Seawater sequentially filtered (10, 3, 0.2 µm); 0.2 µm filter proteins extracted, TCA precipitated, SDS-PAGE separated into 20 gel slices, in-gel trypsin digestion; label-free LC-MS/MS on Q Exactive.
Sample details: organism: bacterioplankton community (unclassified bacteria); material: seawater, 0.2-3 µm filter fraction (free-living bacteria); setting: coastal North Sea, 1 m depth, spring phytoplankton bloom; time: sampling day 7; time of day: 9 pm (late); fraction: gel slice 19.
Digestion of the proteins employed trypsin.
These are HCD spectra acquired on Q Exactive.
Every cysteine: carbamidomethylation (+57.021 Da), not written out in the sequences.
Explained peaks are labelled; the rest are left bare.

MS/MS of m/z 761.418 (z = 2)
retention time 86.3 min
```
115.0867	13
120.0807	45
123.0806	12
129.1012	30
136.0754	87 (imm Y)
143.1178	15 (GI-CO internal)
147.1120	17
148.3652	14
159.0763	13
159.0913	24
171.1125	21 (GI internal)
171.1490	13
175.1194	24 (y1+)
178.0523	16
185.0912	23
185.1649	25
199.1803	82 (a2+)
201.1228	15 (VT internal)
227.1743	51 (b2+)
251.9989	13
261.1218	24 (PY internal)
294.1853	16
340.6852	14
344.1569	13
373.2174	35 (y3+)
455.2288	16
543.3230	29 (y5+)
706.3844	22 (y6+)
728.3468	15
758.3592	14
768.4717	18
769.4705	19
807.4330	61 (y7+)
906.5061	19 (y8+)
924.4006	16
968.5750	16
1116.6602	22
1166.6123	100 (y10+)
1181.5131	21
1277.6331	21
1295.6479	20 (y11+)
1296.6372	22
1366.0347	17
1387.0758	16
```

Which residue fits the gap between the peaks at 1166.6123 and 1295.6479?
For a gap of 129.0356, the match is glutamate (E), with residue mass 129.0426.

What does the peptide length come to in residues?
A total of 13 residues.

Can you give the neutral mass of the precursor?
In daltons, 1520.821, from (m/z − 1.00728) × 2.

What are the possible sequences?
LIEPYVTYGIPTR, probability 0.99